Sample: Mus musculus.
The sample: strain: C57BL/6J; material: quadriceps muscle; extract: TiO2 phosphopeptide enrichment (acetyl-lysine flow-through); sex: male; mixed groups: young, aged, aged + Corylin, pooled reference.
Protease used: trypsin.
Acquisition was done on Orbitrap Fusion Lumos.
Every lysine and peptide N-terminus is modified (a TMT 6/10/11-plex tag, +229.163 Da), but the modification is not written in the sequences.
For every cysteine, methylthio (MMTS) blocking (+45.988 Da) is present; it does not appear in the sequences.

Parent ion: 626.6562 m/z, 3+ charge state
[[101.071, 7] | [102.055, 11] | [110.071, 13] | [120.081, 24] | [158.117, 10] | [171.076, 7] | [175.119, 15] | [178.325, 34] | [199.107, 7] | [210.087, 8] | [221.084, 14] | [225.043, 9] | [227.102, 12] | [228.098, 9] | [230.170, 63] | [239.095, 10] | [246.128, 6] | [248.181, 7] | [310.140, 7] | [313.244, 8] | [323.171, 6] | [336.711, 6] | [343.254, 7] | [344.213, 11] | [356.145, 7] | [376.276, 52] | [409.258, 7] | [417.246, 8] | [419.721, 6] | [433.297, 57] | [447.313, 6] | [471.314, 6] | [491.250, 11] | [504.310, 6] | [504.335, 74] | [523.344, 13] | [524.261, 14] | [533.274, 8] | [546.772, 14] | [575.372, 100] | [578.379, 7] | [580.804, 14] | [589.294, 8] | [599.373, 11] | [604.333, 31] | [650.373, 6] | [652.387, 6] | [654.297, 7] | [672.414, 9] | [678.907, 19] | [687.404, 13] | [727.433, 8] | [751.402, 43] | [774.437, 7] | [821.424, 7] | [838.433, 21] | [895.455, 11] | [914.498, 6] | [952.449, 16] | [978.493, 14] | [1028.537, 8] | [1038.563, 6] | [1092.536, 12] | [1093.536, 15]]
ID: NM[+15.9949]LFSGT[+79.9663]NIAAGK
Confidence: 0.99
Elemental formula: C73[13C]8H135N18[15N]2O26PS
Monoisotopic mass: 1876.9524 Da
Precursor error: -3.0 ppm
Bonds covered: 10 of 12
Observed mass: 1876.947 Da
Residues the ladder does not order: T7-I9
Fragment matches:
[[101.071, 7] "unknown" | [102.055, 11] "unknown" | [110.071, 13] "unknown" | [120.081, 24] "Imm-F" | [158.117, 10] "unknown" | [171.076, 7] "unknown" | [175.119, 15] "unknown" | [178.325, 34] "unknown" | [199.107, 7] "unknown" | [210.087, 8] "unknown" | [221.084, 14] "unknown" | [225.043, 9] "unknown" | [227.102, 12] "unknown" | [228.098, 9] "unknown" | [230.170, 63] "tag ion" | [239.095, 10] "unknown" | [246.128, 6] "unknown" | [248.181, 7] "unknown" | [310.140, 7] "unknown" | [313.244, 8] "unknown" | [323.171, 6] "unknown" | [336.711, 6] "unknown" | [343.254, 7] "unknown" | [344.213, 11] "b1" | [356.145, 7] "unknown" | [376.276, 52] "y1" | [409.258, 7] "unknown" | [417.246, 8] "unknown" | [419.721, 6] "unknown" | [433.297, 57] "y2" | [447.313, 6] "unknown" | [471.314, 6] "unknown" | [491.250, 11] "b2" | [504.310, 6] "unknown" | [504.335, 74] "y3" | [523.344, 13] "unknown" | [524.261, 14] "unknown" | [533.274, 8] "unknown" | [546.772, 14] "unknown" | [575.372, 100] "y4" | [578.379, 7] "unknown" | [580.804, 14] "unknown" | [589.294, 8] "unknown" | [599.373, 11] "unknown" | [604.333, 31] "b3" | [650.373, 6] "unknown" | [652.387, 6] "unknown" | [654.297, 7] "unknown" | [672.414, 9] "unknown" | [678.907, 19] "unknown" | [687.404, 13] "b4-CH4SO" | [727.433, 8] "unknown" | [751.402, 43] "b4" | [774.437, 7] "b5-CH4SO" | [821.424, 7] "unknown" | [838.433, 21] "b5" | [895.455, 11] "b6" | [914.498, 6] "unknown" | [952.449, 16] "unknown" | [978.493, 14] "b7-H3PO4" | [1028.537, 8] "unknown" | [1038.563, 6] "unknown" | [1092.536, 12] "b8-H3PO4" | [1093.536, 15] "b8-H3PO4 13C"]